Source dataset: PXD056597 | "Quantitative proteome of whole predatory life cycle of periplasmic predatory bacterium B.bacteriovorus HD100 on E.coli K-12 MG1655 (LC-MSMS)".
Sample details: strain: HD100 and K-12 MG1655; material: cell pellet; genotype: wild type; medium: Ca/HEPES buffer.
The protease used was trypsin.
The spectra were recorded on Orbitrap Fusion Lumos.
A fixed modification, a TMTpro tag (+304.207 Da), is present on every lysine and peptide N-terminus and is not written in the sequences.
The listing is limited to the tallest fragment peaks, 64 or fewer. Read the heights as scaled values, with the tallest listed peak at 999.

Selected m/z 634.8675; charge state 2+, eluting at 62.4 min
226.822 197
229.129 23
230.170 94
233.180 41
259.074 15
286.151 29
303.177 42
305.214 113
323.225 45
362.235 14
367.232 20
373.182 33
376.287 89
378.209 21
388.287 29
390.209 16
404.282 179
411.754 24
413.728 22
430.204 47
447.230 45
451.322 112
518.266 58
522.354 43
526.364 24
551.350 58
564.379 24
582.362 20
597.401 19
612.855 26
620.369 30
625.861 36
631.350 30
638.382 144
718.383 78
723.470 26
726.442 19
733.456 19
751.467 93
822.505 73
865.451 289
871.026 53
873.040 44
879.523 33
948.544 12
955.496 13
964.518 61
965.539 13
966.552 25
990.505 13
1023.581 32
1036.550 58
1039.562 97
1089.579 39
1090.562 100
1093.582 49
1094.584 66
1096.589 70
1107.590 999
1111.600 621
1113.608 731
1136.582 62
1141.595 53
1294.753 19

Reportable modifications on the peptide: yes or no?
No reportable modification.

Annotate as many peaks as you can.
229.129 [y2-NH3] | 286.151 [y3-NH3] | 303.177 [y3] | 305.214 [intact tag] | 373.182 [y4-NH3] | 376.287 [a1] | 390.209 [y4] | 404.282 [b1] | 430.204 [y5-NH3] | 447.230 [y5] | 518.266 [y6] | 551.350 [b2] | 620.369 [b3-H2O] | 625.861 [precursor-H2O++] | 631.350 [y7] | 638.382 [b3] | 718.383 [y8] | 723.470 [a4] | 733.456 [b4-H2O] | 751.467 [b4] | 822.505 [b5] | 865.451 [y9] | 879.523 [b6] | 948.544 [b7-H2O] | 966.552 [b7] | 1023.581 [b8]

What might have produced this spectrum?
1) VFSIAGSGAR (confidence 99%)

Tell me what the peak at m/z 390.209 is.
Peak at m/z 390.209, assigned y4: the last 4 residues (SGAR), charge 1+.

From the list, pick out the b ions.
b1, b2, b3, b4, b5, b6, b7 and b8.

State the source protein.
Putative transferase (Bd3156, Q6MIJ9), residues 32 to 41.

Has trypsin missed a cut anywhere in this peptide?
Missed cleavages: none.